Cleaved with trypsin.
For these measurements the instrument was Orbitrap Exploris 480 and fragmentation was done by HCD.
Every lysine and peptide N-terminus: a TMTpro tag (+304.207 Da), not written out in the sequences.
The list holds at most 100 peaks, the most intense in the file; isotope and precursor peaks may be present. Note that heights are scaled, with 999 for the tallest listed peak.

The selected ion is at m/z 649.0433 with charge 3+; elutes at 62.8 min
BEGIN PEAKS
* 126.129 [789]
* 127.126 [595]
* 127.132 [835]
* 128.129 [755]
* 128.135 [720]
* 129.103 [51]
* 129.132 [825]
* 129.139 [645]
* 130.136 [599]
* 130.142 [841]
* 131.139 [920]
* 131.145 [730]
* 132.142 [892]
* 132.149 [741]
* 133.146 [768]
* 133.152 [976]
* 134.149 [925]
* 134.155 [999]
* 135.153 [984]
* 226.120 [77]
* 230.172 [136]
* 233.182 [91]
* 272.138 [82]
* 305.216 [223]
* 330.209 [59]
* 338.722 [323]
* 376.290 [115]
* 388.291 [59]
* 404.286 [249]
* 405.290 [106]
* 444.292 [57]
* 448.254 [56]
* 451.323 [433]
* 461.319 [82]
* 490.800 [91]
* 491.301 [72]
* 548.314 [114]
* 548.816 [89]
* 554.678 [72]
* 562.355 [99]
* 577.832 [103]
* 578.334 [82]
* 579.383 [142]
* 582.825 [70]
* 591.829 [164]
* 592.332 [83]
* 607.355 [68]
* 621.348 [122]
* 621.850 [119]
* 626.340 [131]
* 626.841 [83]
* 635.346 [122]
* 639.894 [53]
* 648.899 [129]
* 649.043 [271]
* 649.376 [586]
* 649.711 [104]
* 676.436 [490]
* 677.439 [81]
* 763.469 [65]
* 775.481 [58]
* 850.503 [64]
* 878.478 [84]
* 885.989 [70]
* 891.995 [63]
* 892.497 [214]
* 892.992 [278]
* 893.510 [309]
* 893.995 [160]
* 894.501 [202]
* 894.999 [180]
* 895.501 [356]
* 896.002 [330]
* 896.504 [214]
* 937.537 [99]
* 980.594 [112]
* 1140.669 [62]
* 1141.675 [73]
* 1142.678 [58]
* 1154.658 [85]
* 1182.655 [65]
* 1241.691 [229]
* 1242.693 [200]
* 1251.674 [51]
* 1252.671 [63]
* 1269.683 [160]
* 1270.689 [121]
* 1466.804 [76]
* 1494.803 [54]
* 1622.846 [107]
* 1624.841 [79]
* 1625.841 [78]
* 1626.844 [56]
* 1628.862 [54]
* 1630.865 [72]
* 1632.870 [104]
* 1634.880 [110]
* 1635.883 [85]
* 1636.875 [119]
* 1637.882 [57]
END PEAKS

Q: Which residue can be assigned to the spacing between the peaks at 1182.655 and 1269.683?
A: Observed 87.028, residue mass 87.032, matched to serine (S).

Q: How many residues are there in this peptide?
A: 12 residues in total.

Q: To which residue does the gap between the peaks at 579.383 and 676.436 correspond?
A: The spacing of 97.053 matches proline (P), whose residue mass is 97.053.

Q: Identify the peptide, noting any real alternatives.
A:
1) RYPSSISSSPQK	0.99

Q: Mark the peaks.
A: 451.323 y1; 579.383 y2; 676.436 y3; 338.722 y3++; 763.469 y4; 850.503 y5; 937.537 y6; 461.319 b1; 895.501 b5; 448.254 b5++; 548.314 b7++; 1182.655 b8; 591.829 b8++; 1269.683 b9; 635.346 b9++; 1494.803 b11; 562.355 y2-NH3; 330.209 y3-NH3++; 1466.804 y11-H2O; 607.355 b2-NH3; 878.478 b5-NH3; 582.825 b8-H2O++; 1251.674 b9-H2O; 626.340 b9-H2O++; 1154.658 a8; 1241.691 a9; 649.043 prec+++; 226.120 int. PQ; 305.216 whole tag; 126.129 tag reporter; 127.126 tag reporter; 127.132 tag reporter; 128.129 tag reporter; 128.135 tag reporter; 129.132 tag reporter; 129.139 tag reporter; 130.136 tag reporter; 130.142 tag reporter; 131.139 tag reporter; 131.145 tag reporter; 132.142 tag reporter; 132.149 tag reporter; 133.146 tag reporter; 133.152 tag reporter; 134.149 tag reporter; 134.155 tag reporter; 135.153 tag reporter; 548.816 b7++ M+1; 592.332 b8++ M+1; 626.841 b9-H2O++ M+1; 649.376 prec+++ M+1; 649.711 prec+++ M+2; 677.439 y3 M+1; 896.504 b5 M+1; 1242.693 a9 M+1; 1252.671 b9-H2O M+1; 1270.689 b9 M+1